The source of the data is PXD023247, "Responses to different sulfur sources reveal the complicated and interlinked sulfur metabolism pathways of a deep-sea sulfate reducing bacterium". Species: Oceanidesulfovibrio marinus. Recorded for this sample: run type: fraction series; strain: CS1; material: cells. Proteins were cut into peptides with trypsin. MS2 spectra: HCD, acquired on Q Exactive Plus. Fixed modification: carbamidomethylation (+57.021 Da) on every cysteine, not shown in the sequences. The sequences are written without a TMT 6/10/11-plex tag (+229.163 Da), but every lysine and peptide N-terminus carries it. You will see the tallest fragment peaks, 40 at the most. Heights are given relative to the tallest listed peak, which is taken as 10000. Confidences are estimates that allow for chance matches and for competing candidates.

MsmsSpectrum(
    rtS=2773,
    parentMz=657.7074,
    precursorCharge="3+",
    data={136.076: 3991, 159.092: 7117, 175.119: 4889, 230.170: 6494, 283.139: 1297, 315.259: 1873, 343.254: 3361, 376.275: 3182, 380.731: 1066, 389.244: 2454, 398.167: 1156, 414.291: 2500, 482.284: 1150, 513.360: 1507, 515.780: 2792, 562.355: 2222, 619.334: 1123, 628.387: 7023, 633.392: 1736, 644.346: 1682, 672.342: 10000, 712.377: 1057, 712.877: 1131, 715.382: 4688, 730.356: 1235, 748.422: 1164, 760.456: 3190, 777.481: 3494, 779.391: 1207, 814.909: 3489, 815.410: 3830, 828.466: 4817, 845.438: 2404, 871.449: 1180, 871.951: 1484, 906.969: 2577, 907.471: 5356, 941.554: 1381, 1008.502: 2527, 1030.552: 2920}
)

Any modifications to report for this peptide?
No, none to report.

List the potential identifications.
DVAEAIIPGQDAWK 0.99

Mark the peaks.
159.092: immonium W
230.170: cleaved tag
283.139: internal PGQ
376.275: y1
398.167: internal PGQD
515.780: y7++
562.355: y2
633.392: y3
644.346: b4
715.382: b5
748.422: y4
828.466: b6
941.554: b7
1030.552: y7